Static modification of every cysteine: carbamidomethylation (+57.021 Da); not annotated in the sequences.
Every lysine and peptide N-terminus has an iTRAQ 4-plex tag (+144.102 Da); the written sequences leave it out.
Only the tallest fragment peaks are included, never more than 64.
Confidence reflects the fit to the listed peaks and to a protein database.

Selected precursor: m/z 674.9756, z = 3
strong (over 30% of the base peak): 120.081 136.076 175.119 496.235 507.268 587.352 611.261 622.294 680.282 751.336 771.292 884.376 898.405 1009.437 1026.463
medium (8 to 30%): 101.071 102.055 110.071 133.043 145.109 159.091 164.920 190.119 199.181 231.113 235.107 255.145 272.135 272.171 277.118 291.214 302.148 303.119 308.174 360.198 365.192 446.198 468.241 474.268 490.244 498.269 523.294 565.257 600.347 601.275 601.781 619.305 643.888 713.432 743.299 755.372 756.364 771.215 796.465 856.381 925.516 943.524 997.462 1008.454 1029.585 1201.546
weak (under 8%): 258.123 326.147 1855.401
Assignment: YGMN[Deamidated]CLIQFEDFANR
Confidence: very strong
Lower-ranked matches: none
PTMs: deamidation on N4 | Molecular formula: C86[13C]3H131N22[15N]O27S2 | Precursor mass error: -2.3 ppm | Bonds covered: 13 of 14 | Organism: Mus musculus | Neutral mass: 2021.905 Da | Order taken from the database: A13-N14
Peak annotations: immonium Q 101.07, immonium E 102.06, immonium F 120.08, immonium C(cam) 133.04, immonium Y 136.08, tag ion 145.11, y(1) 175.12, y(2)-17 272.14, internal FE 277.12, b(1) 308.17, y(3) 360.20, b(2) 365.19, a(3) 468.24, y(4)-17 490.24, b(3) 496.24, y(4) 507.27, b(4) 611.26, y(5) 622.29, a(5) 743.30, y(6) 751.34, b(5) 771.29, a(6) 856.38, b(6) 884.38, y(7) 898.41, b(7) 997.46, y(8)-18 1008.45, y(8)-17 1009.44, y(8) 1026.46

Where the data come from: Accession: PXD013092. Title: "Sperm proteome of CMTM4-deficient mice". The sample was prepared from Mus musculus. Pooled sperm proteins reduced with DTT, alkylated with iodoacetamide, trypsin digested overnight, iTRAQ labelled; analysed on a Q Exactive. Recorded for this sample: material: sperm; itraq mix: Cmtm4 knockout and wild type. The proteins underwent trypsin digestion. The peptides were measured on Q Exactive.